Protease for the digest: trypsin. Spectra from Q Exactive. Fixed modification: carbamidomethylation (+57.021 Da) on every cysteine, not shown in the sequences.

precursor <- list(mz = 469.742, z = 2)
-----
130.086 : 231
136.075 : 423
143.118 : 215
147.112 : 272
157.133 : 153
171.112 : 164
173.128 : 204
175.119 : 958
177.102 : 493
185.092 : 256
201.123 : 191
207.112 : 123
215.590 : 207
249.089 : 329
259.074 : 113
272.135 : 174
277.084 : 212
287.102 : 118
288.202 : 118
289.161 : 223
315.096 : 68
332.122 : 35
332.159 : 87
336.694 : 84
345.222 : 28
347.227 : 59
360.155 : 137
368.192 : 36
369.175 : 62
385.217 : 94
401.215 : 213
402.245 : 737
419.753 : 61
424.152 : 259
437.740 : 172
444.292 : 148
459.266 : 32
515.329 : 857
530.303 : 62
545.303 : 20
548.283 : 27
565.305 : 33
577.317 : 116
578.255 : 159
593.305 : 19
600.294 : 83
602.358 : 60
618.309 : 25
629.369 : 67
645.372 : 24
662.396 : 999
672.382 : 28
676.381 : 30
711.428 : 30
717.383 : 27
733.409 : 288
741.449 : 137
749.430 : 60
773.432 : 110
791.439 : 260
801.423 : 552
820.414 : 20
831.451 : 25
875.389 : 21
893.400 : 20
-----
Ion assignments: [(175.12, "y1 +R"), (289.16, "y2 +N"), (402.25, "y3 +I"), (515.33, "y4 +I"), (662.40, "y5 +F"), (791.44, "y6 +E"), (277.08, "b2 +M(+15.99)E"), (424.15, "b3 +F"), (272.14, "y2-NH3"), (385.22, "y3-NH3"), (645.37, "y5-NH3"), (773.43, "y6-H2O"), (259.07, "b2-H2O"), (360.16, "b3-CH4SO"), (249.09, "a2"), (437.74, "p-CH4SO^2")]
Hits:
- M(+15.99)EFIINR (99%)
PTMs: oxidation on M1
Molecular formula: C41H67N11O12S
Calculated mass: 937.4691 Da
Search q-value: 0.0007
Neutral mass: 937.469 Da
Order not fixed by the main ion series: none